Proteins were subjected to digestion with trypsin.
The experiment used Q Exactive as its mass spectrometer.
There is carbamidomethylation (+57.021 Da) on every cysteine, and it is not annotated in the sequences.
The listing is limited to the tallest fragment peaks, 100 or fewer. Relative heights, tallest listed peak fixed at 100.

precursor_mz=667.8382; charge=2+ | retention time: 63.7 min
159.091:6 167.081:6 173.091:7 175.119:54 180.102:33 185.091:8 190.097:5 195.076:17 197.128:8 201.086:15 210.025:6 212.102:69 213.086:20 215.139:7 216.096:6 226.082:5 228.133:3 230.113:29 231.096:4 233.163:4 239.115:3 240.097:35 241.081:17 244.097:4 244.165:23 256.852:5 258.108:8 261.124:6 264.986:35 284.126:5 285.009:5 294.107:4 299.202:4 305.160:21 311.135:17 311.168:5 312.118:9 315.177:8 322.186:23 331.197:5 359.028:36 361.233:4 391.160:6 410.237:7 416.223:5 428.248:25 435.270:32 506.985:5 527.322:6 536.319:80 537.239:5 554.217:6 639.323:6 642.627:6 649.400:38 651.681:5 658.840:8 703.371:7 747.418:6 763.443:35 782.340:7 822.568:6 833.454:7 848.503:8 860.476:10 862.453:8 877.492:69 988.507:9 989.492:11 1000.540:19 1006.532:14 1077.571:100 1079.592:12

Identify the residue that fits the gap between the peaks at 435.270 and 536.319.
For a gap of 101.049, the match is threonine (T), with residue mass 101.048.

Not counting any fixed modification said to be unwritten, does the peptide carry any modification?
No reportable modification.

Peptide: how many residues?
11 residues in total.

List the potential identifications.
QEAENNLTLFR
Reliability: almost certain
Other possibilities: none in contention

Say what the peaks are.
1077.571	y9
536.319	y4
877.492	y7
175.119	y1
649.400	y5
240.097	b2-18
763.443	y6
435.270	y3
230.113	a2
322.186	y2
305.160	y2-17
311.135	b3-18
241.081	b2-17
201.086	int. EA
1006.532	y8
989.492	y8-17
312.118	b3-17
197.128	int. LT-18
258.108	b2
658.840	prec-18^2+
215.139	int. LT
173.091	int. EA-28
554.217	b5-18
228.133	int. NL

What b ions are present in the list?
b2.

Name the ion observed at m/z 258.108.
The peak at m/z 258.108 comes from b2, that is, the first 2 residues (QE), charge 1+.

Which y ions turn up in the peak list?
y1, y2, y3, y4, y5, y6, y7, y8 and y9.

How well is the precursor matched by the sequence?
The computed m/z is 667.8386; the error is therefore -0.6 ppm.